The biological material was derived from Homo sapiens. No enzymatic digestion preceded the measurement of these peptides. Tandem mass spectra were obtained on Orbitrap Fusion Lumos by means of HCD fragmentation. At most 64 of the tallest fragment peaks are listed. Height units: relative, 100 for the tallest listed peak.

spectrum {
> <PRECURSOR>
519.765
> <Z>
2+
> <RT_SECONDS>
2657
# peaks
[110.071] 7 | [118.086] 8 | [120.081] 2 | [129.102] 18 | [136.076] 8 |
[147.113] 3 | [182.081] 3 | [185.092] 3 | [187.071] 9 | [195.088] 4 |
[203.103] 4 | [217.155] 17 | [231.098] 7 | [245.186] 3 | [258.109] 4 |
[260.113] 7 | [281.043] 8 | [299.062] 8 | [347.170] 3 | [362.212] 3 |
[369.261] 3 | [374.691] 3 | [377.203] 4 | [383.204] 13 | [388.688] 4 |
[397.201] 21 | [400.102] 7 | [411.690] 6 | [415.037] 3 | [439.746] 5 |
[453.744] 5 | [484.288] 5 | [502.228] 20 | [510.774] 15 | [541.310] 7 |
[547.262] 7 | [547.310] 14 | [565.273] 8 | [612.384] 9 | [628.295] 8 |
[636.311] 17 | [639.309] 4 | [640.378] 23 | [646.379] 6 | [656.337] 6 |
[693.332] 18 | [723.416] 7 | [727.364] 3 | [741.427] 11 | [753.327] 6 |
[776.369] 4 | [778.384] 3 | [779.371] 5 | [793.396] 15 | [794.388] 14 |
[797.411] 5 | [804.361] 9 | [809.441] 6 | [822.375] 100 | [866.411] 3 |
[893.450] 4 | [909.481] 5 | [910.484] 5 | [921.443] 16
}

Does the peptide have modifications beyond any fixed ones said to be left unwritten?
No modification to report.

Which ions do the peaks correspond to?
110.071 -> H immonium, 118.086 -> y1, 195.088 -> b2, 217.155 -> y2, 258.109 -> int AGE, 347.170 -> b8++, 411.690 -> b9++, 547.262 -> b6-H2O, 565.273 -> b6, 636.311 -> b7, 693.332 -> b8, 804.361 -> b9-H2O, 822.375 -> b9, 893.450 -> a10, 921.443 -> b10

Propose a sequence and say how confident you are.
{"GHPSSVAGEVV": "99%"}
Another precursor seems to contribute: QTYVGITEK (2+, m/z 519.78): 147.113 -> y1, 377.203 -> y3, 547.310 -> y5, 646.379 -> y6, 809.441 -> y7, 910.484 -> y8